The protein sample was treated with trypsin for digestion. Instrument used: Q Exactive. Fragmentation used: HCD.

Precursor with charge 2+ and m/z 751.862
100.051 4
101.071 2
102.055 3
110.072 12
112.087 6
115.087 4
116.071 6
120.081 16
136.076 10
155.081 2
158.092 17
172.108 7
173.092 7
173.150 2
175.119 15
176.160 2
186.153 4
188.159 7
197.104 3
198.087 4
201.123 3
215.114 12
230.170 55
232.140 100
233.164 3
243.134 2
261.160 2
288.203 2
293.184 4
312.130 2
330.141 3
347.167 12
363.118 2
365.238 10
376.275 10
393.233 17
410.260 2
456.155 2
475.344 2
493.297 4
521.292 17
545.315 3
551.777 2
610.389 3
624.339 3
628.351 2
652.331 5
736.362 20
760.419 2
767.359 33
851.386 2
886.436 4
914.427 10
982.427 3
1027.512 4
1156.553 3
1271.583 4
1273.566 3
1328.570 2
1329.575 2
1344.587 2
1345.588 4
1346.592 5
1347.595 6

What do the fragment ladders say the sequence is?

The 2+ precursor ion, m/z 751.862, has neutral mass 1501.709 Da.

y ladder as read from the C-terminus, with water plus a proton (19.018) as the base:
y1 175.119: +156.101 = R
y2 232.140: +57.021 = G
y3 347.167: +115.027 = D
y? 736.362: +389.195 = a stretch of undetermined residues
y? 851.386: +115.024 = D
y? 982.427: +131.041 = M
Last y -> MH+ (whole peptide): 520.29 = a mass that would fit Q + Y, after taking off the terminal +229.16

From the N-terminus, the b series, with one proton (1.007) as its origin:
b1 393.233: +392.226 = Y with the terminal +229.16
b2 521.292: +128.059 = Q
b3 652.331: +131.039 = M
b4 767.359: +115.028 = D
b5 914.427: +147.068 = F
b6 1027.512: +113.085 = L/I
b7 1156.553: +129.041 = possibly E
b8 1271.583: +115.030 = D
Subtract the last b ion from the whole peptide (MH+, less water): 213.12 = a mass that would fit G + R, or N + V

Putting the steps together: [+229.1629]-YQMDFL[129.041]DGR. This is not a full sequence. L is written for L/I.

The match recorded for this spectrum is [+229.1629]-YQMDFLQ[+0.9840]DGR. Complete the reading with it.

129.041: Q[+0.9840], 129.043 by calculation
The peptide's calculated mass is 1501.707 Da.

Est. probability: 99%
Peak identities: 175.119 y1 +R | 232.140 y2 +G | 347.167 y3 +D | 736.362 y6 +FLQ[+0.9840] | 851.386 y7 +D | 982.427 y8 +M | 393.233 b1 +[+229.1629]-Y | 521.292 b2 +Q | 652.331 b3 +M | 767.359 b4 +D | 914.427 b5 +F | 1027.512 b6 +L | 1156.553 b7 +Q[+0.9840] | 1271.583 b8 +D | 158.092 y1-NH3 | 215.114 y2-NH3 | 330.141 y3-NH3 | 365.238 a1 | 493.297 a2 | 624.339 a3 | 886.436 a5 | 233.164 internal FL-CO | 243.134 internal LQ[+0.9840] | 261.160 internal FL | 101.071 Q immonium | 112.087 R-NH3 immonium | 120.081 F immonium | 136.076 Y immonium | 230.170 cleaved tag